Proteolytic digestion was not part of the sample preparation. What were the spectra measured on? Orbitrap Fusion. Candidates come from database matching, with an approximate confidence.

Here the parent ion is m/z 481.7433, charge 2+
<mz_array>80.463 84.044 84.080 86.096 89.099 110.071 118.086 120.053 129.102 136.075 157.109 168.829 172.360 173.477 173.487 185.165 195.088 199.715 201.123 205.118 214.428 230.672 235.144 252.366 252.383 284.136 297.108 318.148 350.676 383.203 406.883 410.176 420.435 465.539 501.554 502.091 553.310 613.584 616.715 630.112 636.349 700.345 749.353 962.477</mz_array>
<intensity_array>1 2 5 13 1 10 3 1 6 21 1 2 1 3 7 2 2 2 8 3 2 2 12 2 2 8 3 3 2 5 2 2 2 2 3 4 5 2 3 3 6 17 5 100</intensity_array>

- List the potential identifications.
  YVM(ox)GIVHGA
Est. probability: 0.98
Also possible: -

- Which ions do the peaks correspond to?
    284.136 y3 +HGA
  383.203 y4 +V
  553.310 y6 +GI
  700.345 y7 +M(ox)
  350.676 y7++
  410.176 b3 +YVM(ox)
  636.349 y7-CH4SO
  235.144 a2
  962.477 p
  318.148 internal M(ox)GI
  86.096 immonium L/I
  110.071 immonium H
  136.075 immonium Y